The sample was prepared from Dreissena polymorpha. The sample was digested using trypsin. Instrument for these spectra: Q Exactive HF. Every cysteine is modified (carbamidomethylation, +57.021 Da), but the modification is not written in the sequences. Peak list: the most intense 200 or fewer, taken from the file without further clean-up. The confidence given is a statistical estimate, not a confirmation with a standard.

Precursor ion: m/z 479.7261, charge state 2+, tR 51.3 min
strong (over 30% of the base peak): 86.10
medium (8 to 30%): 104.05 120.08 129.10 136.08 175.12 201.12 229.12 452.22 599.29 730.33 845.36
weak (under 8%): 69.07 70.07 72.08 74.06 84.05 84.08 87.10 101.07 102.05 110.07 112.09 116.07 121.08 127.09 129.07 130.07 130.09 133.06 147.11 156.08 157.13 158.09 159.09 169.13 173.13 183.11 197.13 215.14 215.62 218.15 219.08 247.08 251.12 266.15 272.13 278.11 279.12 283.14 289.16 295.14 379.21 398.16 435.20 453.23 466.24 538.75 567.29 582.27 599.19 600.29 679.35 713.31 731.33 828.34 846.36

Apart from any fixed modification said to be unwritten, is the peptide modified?
Nope.

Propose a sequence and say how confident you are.
IDMFYNR (confidence 0.99)

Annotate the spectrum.
86.10 -> L/I immonium; 87.10 -> L/I immonium isotope; 104.05 -> M immonium; 112.09 -> R-NH3 immonium; 120.08 -> F immonium; 121.08 -> F immonium isotope; 136.08 -> Y immonium; 158.09 -> y1-NH3; 175.12 -> y1; 201.12 -> a2; 219.08 -> internal DM-CO; 229.12 -> b2; 247.08 -> internal DM; 251.12 -> internal MF-CO; 272.13 -> y2-NH3; 278.11 -> internal YN; 279.12 -> internal MF; 289.16 -> y2; 435.20 -> y3-NH3; 452.22 -> y3; 453.23 -> y3 isotope; 582.27 -> y4-NH3; 599.29 -> y4; 600.29 -> y4 isotope; 713.31 -> y5-NH3; 730.33 -> y5; 731.33 -> y5 isotope; 828.34 -> y6-NH3; 845.36 -> y6; 846.36 -> y6 isotope

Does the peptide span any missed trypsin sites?
No, none.